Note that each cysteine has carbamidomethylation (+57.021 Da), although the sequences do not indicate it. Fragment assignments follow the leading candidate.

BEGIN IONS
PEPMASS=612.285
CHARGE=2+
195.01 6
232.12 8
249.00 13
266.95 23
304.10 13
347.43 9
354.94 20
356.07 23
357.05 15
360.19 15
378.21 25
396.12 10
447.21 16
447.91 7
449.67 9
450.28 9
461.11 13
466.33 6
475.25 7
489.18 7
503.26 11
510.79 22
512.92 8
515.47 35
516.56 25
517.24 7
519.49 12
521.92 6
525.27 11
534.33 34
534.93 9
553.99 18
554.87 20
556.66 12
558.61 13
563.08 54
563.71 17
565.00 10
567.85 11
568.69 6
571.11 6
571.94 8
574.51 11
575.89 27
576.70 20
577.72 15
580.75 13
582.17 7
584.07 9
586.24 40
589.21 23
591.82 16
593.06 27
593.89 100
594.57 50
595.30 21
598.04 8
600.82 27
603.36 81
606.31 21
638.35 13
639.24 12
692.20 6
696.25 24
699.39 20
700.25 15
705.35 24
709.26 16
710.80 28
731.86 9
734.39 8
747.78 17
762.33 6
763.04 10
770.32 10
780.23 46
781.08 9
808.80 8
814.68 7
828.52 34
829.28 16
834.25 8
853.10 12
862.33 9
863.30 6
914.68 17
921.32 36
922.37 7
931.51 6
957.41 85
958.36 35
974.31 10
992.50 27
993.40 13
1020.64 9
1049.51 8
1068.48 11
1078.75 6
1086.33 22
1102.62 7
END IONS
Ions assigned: y2 at 232.12, b2-H2O at 249.00, b2 at 266.95, b3-H2O at 378.21, b3 at 396.12, y5 at 515.47, b4 at 525.27, y6 at 586.24, precursor-H2O++ at 603.36, b5 at 638.35, y7 at 699.39, b6 at 709.26, b7-H2O at 762.33, b7 at 780.23, b7 13C at 781.08, y8 at 828.52, y9 at 957.41, y9 13C at 958.36, b9-H2O at 974.31, b9 at 992.50, b9 13C at 993.40, b10 at 1049.51, y10-H2O at 1068.48, y10 at 1086.33
Rank 1: HEEELAAPDGR (99%)
Elemental formula: C50H78N16O20 | Backbone bonds with an ion: 9 of 10

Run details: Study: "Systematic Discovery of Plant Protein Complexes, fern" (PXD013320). Organism(s): Ceratopteris richardii. Sample details: run type: fraction series; material: frond extract; extract: native extract, size exclusion chromatography. Proteolytic enzyme: trypsin. Spectra were acquired on Orbitrap Fusion. The fragment scans are low resolution (about ±0.5 m/z).